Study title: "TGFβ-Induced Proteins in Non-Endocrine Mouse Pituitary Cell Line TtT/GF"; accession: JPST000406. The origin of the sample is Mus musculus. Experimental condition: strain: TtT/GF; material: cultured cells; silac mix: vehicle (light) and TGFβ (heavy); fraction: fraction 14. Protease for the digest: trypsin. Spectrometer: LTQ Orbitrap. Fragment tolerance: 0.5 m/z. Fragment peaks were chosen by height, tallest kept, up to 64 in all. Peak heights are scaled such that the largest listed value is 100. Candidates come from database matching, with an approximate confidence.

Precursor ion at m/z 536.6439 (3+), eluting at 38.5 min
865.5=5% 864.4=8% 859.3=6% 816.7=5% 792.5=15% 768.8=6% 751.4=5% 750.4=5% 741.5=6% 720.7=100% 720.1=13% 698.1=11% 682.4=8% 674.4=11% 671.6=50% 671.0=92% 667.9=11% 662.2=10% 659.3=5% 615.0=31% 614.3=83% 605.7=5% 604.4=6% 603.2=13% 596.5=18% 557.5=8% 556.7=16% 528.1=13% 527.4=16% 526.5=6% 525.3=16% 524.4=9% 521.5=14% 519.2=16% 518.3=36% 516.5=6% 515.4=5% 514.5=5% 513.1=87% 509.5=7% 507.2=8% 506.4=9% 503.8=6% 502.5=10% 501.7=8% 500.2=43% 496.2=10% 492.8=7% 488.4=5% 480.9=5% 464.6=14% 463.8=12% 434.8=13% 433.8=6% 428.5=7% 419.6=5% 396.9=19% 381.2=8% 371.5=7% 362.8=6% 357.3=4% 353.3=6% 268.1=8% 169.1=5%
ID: APVIDADK[+6.0201]PVSSQLR[+6.0201]
Assignment confidence: 0.99
Next best: n/a
Mods: a heavy SILAC label on K8 and a heavy SILAC label on R15
Precursor error: +1.1 ppm
Organism: Mus musculus
Neutral mass: 1606.910 Da
Assignments:
  596.5 y5+
  792.5 y7+ +PV
  396.9 y7++
  463.8 y8++ +K[+6.0201]
  521.5 y9++ +D
  556.7 y10++ +A
  614.3 y11++ +D
  671.0 y12++ +I
  720.7 y13++ +V
  513.1 y14+++ +P
  169.1 b2+ +AP
  268.1 b3+ +V
  381.2 b4+ +I
  496.2 b5+ +D
  682.4 b7+ +AD
  816.7 b8+ +K[+6.0201]